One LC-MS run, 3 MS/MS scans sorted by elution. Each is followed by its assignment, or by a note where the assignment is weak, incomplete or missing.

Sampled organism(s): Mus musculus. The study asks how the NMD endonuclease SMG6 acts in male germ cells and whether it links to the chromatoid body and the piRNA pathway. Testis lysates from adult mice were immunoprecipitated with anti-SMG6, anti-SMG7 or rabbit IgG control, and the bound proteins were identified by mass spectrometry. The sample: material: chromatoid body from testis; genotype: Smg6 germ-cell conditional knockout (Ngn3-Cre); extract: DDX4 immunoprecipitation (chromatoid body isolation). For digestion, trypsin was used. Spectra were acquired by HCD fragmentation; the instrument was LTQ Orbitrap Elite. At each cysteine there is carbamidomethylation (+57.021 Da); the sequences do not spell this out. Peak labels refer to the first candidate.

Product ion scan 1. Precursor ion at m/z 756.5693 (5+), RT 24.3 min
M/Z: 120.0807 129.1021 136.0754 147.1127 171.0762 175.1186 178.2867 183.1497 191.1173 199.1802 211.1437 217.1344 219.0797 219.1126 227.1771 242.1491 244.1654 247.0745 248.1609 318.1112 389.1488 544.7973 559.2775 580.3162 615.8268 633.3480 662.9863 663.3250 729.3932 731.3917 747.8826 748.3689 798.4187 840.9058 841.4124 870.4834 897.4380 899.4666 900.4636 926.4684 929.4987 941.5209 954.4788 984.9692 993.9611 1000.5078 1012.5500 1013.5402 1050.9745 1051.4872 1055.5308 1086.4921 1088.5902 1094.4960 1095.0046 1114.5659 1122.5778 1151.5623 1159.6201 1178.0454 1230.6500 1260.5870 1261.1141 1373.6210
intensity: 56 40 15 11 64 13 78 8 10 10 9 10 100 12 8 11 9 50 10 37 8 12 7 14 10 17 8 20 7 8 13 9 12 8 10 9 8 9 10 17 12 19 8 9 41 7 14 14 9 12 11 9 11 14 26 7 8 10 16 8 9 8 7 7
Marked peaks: 147.1127 y1; 248.1609 y2; 798.4187 y6; 926.4684 y7; 1055.5308 y8; 1373.6210 y11; 993.9611 y17^2; 662.9863 y17^3; 1050.9745 y18^2; 1094.4960 y19^2; 247.0745 b2; 318.1112 b3; 389.1488 b4; 129.1021 y1-H2O; 984.9692 y17-H2O^2; 1178.0454 y21-NH3^2; 219.0797 a2; 120.0807 immonium F; 136.0754 immonium Y; 663.3250 y17^3 iso1; 1095.0046 y19^2 iso1
Suggested sequence: DMAAFNERPIIFALSNPTSKAECSAEQCYKVTK via the M+2 peak (confidence 80%); alternatively DMAAFNERPIIFALSN[+0.9840]PTSKAECSAEQCYKVTK via the M+1 peak (confidence 5%)
A deamidated peptide is hard to tell from a heavier isotope of the unmodified one.
Organism: Mus musculus
Measured neutral mass: 3777.810 Da (M+2 peak)

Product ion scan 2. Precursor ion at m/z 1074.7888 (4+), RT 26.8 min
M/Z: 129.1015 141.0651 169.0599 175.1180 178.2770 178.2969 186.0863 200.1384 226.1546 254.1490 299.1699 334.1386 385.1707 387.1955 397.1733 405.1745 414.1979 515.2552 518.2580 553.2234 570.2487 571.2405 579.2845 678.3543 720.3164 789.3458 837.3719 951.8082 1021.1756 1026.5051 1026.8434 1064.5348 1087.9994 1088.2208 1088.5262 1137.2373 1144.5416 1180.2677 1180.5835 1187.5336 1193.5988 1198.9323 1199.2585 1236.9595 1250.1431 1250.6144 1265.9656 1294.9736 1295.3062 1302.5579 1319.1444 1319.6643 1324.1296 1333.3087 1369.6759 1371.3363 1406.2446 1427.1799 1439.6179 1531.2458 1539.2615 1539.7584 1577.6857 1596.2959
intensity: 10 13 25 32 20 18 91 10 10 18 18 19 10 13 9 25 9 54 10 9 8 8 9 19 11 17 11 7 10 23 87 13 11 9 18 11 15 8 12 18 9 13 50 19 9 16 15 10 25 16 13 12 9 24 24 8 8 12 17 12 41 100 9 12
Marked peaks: 175.1180 y1; 387.1955 y3; 515.2552 y4; 1187.5336 y9; 1302.5579 y10; 1439.6179 y11; 720.3164 y11^2; 1087.9994 y17^2; 1144.5416 y18^2; 1250.6144 y20^2; 1319.1444 y21^2; 1369.6759 y22^2; 1427.1799 y23^2; 1539.7584 y25^2; 1026.8434 y25^3; 1596.2959 y26^2; 1064.5348 y26^3; 1088.2208 y27^3; 1137.2373 y28^3; 1180.2677 y29^3; 1199.2585 y30^3; 1236.9595 y31^3; 1265.9656 y32^3; 1294.9736 y33^3; 1333.3087 y34^3; 186.0863 b2; 299.1699 b3; 414.1979 b4; 1531.2458 y25-NH3^2; 169.0599 b2-NH3; 397.1733 b4-NH3; 570.2487 b6-H2O; 571.2405 b6-NH3; 226.1546 internal-PK; 334.1386 internal-GEF; 405.1745 internal-GEFA; 579.2845 internal-PKDTH; 678.3543 internal-PKDTHV; 1295.3062 y33^3 iso1
Suggested sequence: ANIDSSIGEFAIPKDTHVIIN[+0.9840]LWALHHDKNEWDQPDR (confidence 90%)
PTMs: deamidation on N21
Molecular formula: C192H287N53O60
Theoretical neutral mass: 4295.1036 Da
Organism: Mus musculus
Measured neutral mass: 4295.126 Da
Order not shown by the fragments: A1-N2, P13-K14, V18-I19, N21-H26, K29-D33, P35-D36

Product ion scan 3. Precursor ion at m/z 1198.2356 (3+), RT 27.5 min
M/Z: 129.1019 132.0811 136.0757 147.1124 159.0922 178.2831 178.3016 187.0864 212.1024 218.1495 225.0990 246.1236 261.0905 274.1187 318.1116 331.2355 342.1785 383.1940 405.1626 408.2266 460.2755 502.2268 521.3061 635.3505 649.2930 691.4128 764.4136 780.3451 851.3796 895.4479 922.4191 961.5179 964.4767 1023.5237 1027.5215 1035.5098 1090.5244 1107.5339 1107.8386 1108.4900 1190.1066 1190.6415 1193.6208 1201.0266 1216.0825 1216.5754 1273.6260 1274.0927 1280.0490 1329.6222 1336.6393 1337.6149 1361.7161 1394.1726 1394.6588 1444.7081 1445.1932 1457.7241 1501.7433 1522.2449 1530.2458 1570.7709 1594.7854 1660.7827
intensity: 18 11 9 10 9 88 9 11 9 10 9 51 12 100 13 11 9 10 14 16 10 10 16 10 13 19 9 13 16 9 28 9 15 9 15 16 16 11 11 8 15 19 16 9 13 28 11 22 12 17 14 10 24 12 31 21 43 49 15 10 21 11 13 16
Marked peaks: 147.1124 y1; 218.1495 y2; 331.2355 y3; 460.2755 y4; 1216.5754 y20^2; 1274.0927 y21^2; 1394.6588 y23^2; 1445.1932 y24^2; 1501.7433 y25^2; 1530.2458 y26^2; 1594.7854 y27^2; 274.1187 b2; 405.1626 b3; 129.1019 y1-H2O; 408.2266 y7-H2O^2; 1329.6222 y22-NH3^2; 246.1236 a2; 318.1116 internal-MEG; 136.0757 immonium Y; 159.0922 immonium W
Suggested sequence: SWMEGLTLQDYSEHCKHN[+0.9840]ESVVKEMLELAK (confidence 85%)
PTMs: deamidation on N18
Molecular formula: C155H242N40O52S3
Theoretical neutral mass: 3591.6684 Da
Organism: Mus musculus
Measured neutral mass: 3591.685 Da
Order not shown by the fragments: S1-W2, L8-Q9, Y11-L26